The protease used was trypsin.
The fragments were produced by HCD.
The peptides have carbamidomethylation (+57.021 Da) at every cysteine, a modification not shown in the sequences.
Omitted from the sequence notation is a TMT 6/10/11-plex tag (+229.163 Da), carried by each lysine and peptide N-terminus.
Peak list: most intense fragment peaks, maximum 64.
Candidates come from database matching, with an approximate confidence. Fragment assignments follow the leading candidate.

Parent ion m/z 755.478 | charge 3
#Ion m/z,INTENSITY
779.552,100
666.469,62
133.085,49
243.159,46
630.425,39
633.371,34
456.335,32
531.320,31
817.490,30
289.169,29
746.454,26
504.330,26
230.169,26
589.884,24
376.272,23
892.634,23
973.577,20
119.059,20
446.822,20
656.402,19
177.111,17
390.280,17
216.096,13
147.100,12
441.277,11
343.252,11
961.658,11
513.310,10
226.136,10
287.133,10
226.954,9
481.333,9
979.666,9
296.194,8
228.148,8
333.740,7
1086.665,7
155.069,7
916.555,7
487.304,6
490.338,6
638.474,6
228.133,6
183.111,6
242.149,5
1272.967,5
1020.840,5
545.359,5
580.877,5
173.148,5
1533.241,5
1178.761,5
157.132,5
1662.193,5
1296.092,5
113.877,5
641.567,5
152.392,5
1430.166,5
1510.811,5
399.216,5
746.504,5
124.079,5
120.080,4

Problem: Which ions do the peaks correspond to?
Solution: y1+ +K at 376.272, y2+ +Q at 504.330, y3+ +E at 633.371, y4+ +L at 746.454, y5+ +A at 817.490, y6+ +V at 916.555, y7+ +G at 973.577, y8+ +L at 1086.665, b1+ +L at 343.252, b2+ +L at 456.335, b4+ +PL at 666.469, b5+ +L at 779.552, b6+ +I at 892.634, b7+ +S at 979.666, b9+ +QA at 1178.761, y2-NH3+ at 487.304, b7-H2O+ at 961.658, a4+ at 638.474, int. SQ at 216.096, int. GVA at 228.133, int. ALG at 242.149, int. SQA at 287.133, whole tag at 230.169

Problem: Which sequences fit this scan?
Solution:
1. LLPLLISQALGVALEQK (0.99)

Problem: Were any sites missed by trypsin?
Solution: Count: 0.

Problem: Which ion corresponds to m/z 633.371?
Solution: You are looking at y3+ at m/z 633.371, which corresponds to the last 3 residues (EQK), charge 1+.